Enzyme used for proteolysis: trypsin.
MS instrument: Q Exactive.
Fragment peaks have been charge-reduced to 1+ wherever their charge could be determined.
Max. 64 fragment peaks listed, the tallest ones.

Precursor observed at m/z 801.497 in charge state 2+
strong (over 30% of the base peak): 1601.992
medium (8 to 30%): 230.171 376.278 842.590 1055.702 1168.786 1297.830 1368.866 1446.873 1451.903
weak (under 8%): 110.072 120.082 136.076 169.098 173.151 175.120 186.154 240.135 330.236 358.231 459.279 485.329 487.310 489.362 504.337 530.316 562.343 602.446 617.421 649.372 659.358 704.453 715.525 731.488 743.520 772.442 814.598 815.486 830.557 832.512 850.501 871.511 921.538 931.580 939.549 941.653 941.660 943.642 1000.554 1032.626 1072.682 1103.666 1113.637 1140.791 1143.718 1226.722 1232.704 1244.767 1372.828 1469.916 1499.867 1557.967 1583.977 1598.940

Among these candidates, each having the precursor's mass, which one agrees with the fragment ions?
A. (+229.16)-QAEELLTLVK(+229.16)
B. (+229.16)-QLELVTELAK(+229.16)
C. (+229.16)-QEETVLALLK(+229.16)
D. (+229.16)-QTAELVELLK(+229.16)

The peptide is (+229.16)-QTAELVELLK(+229.16) (D). Count the b and y ions that match: 4 for A, 4 for B, 8 for C and 18 for D.

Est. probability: 0.99
Identified fragments: 230.171 is tag ion, 330.236 is a1, 358.231 is b1, 376.278 is y1, 459.279 is b2, 489.362 is y2, 530.316 is b3, 602.446 is y3, 659.358 is b4, 731.488 is y4, 772.442 is b5, 830.557 is y5, 871.511 is b6, 943.642 is y6, 1000.554 is b7, 1072.682 is y7, 1113.637 is b8, 1143.718 is y8, 1226.722 is b9, 1244.767 is y9, 1601.992 is precursor